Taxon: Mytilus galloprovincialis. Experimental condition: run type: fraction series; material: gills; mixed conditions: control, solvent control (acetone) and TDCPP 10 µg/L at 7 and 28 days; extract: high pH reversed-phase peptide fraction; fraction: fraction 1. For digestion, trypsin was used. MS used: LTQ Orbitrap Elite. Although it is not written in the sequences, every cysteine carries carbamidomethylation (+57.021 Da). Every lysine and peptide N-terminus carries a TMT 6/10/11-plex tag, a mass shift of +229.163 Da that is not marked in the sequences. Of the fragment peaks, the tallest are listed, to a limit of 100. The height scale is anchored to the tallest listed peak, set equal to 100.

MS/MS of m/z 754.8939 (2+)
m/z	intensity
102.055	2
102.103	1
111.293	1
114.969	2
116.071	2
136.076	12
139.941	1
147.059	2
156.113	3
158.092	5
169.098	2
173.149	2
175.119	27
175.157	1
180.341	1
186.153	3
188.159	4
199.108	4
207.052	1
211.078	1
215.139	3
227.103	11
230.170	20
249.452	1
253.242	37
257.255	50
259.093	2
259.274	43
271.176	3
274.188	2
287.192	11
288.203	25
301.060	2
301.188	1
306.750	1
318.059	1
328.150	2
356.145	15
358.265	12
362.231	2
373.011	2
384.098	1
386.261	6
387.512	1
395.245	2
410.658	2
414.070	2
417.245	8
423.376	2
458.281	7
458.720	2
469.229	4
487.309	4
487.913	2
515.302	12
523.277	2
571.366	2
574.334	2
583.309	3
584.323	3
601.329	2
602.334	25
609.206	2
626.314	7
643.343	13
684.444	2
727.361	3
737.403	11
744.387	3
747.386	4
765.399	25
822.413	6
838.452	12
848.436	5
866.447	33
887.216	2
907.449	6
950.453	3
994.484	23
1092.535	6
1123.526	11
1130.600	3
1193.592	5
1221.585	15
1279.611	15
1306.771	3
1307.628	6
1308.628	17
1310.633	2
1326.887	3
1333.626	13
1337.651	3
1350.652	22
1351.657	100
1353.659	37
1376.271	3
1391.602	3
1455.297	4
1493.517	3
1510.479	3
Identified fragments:
102.06 imm E
136.08 imm Y
158.09 y1-NH3
175.12 y1
230.17 whole tag
271.18 y2-NH3
287.19 b1
288.20 y2
328.15 internal TPE
356.15 internal PEE
358.27 a2
386.26 b2
417.25 y3
469.23 internal PEEI
487.31 a3
515.30 b3
584.32 b4-H2O
602.33 b4
626.31 y5-NH3
643.34 y5
727.36 y6-NH3
737.40 a5
744.39 y6
747.39 b5-H2O
765.40 b5
838.45 a6
848.44 b6-H2O
866.45 b6
907.45 y7
994.48 y8
1092.54 b8
1123.53 y9
1193.59 a9
1221.59 b9
Top candidate: GVESYTPEEIR (0.99)
Calculated monoisotopic mass: 1507.7721 Da; Matched intensity: 44%; Cleavages seen: 9 of 10; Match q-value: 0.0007; Protein: Uncharacterized protein (MGAL_10B041226, A0A8B6HMV5); Location: 67-77; Organism: Mytilus galloprovincialis; Measured neutral mass: 1507.773 Da